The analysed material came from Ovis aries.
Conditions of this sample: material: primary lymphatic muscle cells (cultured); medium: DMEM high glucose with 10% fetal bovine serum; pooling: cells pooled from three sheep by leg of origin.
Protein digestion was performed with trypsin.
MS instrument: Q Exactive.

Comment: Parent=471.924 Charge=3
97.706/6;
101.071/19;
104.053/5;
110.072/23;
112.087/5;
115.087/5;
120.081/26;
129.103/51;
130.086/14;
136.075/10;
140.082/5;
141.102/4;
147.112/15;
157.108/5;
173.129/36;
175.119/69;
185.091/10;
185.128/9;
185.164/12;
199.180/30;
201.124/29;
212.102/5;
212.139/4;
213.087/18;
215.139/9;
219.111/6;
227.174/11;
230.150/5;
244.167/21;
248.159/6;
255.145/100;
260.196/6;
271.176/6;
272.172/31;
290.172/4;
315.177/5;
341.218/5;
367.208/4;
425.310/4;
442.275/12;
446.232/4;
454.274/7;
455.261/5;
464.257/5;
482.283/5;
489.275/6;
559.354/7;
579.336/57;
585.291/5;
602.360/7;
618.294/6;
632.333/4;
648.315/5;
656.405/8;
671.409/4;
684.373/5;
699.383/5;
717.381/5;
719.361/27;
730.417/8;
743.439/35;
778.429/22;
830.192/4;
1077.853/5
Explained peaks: [(175.119, "y1"), (482.283, "y4"), (579.336, "y5"), (290.172, "y5++"), (778.429, "y7"), (212.102, "b2"), (157.108, "y1-H2O"), (271.176, "y2-NH3"), (101.071, "immonium Q"), (110.072, "immonium H"), (112.087, "immonium R-NH3")]
Peptide: NPPDIVAQPGHIR
Conf.: 90%
Modifications: none
Calculated mass: 1412.7524 Da
Matched intensity: 24%
Observed mass: 1412.750 Da